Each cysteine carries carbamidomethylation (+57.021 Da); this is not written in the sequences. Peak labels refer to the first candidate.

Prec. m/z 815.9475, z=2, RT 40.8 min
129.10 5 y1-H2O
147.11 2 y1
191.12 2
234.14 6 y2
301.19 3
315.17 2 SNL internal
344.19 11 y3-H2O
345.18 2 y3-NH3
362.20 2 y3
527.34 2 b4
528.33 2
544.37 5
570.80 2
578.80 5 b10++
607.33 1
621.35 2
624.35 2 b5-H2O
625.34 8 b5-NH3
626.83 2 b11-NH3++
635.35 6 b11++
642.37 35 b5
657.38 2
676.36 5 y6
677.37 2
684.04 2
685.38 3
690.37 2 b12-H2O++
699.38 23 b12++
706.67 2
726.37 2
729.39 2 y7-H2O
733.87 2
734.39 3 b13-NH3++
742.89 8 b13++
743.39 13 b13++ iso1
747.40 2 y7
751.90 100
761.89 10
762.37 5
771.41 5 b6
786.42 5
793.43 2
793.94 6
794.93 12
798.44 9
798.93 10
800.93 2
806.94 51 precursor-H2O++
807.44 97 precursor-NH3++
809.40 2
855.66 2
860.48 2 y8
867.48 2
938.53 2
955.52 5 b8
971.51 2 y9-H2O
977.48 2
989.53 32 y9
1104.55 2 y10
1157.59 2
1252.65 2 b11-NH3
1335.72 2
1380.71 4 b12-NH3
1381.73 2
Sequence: RTRIDEIASNLQSK
Match confidence: confident
Molecular formula: C67H119N23O24; Theoretical neutral mass: 1629.8798 Da; Mass error: +0.4 ppm; Cleavages seen: 9 of 13; Source protein: Zinc finger protein 462 (ZNF462, Q96JM2); Position in protein: 693-706; Protein's organism: Homo sapiens; Order not fixed by the main ion series: R1-I4, S9-N10

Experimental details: The specimen is from Homo sapiens. Conditions of this sample: strain: U2OS; treatment: untreated; time: 0 h; extract: His10-SUMO-2 conjugate purification (denaturing). The peptides come from proteins digested with trypsin. The technique used to fragment the peptides was HCD.